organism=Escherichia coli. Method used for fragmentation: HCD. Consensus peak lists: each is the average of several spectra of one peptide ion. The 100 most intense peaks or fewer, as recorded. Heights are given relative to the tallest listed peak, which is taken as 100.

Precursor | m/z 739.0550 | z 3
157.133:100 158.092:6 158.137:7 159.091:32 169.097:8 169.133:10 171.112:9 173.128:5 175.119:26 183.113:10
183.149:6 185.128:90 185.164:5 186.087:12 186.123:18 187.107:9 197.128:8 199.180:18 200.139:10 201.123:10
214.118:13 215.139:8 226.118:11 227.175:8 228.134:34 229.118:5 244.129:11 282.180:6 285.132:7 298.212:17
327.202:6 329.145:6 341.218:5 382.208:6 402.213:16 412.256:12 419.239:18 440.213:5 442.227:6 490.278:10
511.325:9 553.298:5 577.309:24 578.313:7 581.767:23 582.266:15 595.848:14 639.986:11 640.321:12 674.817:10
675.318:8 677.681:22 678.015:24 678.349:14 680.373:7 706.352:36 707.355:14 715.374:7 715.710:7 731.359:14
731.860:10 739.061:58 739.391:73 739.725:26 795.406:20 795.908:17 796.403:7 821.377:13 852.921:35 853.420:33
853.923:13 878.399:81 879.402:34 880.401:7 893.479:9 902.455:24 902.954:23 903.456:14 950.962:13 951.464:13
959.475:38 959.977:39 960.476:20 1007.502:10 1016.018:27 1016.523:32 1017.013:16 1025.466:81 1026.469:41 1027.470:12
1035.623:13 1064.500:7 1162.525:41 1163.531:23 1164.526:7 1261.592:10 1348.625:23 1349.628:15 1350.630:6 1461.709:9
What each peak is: 175.119 y1, 419.239 y3, 490.278 y4, 577.309 y5, 706.352 y6, 821.377 y7, 878.399 y8, 1025.466 y9, 1162.525 y10, 581.767 y10²⁺, 1261.592 y11, 1348.625 y12, 674.817 y12²⁺, 1461.709 y13, 731.359 y13²⁺, 795.406 y14²⁺, 852.921 y15²⁺, 902.455 y16²⁺, 959.475 y17²⁺, 639.986 y17³⁺, 1016.018 y18²⁺, 677.681 y18³⁺, 715.374 y19³⁺, 185.128 b2, 298.212 b3, 412.256 b4, 511.325 b5, 595.848 b11²⁺, 158.092 y1-NH3, 402.213 y3-NH3, 950.962 y17-NH3²⁺, 1007.502 y18-NH3²⁺, 1035.623 b10-H2O, 157.133 a2, 739.061 p³⁺, 169.097 AP internal, 173.128 LS-CO internal, 183.113 LS-H2O internal, 186.123 NV-CO internal, 187.107 SV internal, 199.180 LL-CO internal, 200.139 LN-CO internal, 201.123 LS internal, 214.118 NV internal, 227.175 LL internal, 228.134 LN internal, 244.129 DK internal, 285.132 HF internal, 327.202 LNV internal, 329.145 NVD internal, 341.218 LLN internal, 442.227 LNVD internal, 158.137 a2 M+1, 578.313 y5 M+1, 582.266 y10²⁺ M+1, 640.321 y17³⁺ M+1, 675.318 y12²⁺ M+1, 678.015 y18³⁺ M+1, 678.349 y18³⁺ M+2, 707.355 y6 M+1, 715.710 y19³⁺ M+1, 731.860 y13²⁺ M+1, 739.391 p³⁺ M+1, 739.725 p³⁺ M+2, 795.908 y14²⁺ M+1, 796.403 y14²⁺ M+2, 853.420 y15²⁺ M+1, 853.923 y15²⁺ M+2, 879.402 y8 M+1, 880.401 y8 M+2, 902.954 y16²⁺ M+1, 903.456 y16²⁺ M+2, 951.464 y17-NH3²⁺ M+1, 959.977 y17²⁺ M+1, 960.476 y17²⁺ M+2, 1016.523 y18²⁺ M+1, 1017.013 y18²⁺ M+2, 1026.469 y9 M+1, 1027.470 y9 M+2, 1163.531 y10 M+1, 1164.526 y10 M+2, 1349.628 y12 M+1, 1350.630 y12 M+2
Candidates:
  ALLNVDKLSVHFGDESAPFR 0.99
Modifications: none
Molecular formula: C100H155N27O30
Calculated monoisotopic mass: 2214.1433 Da
Explained intensity: 92%
Bond coverage: 18 of 19
Organism: Escherichia coli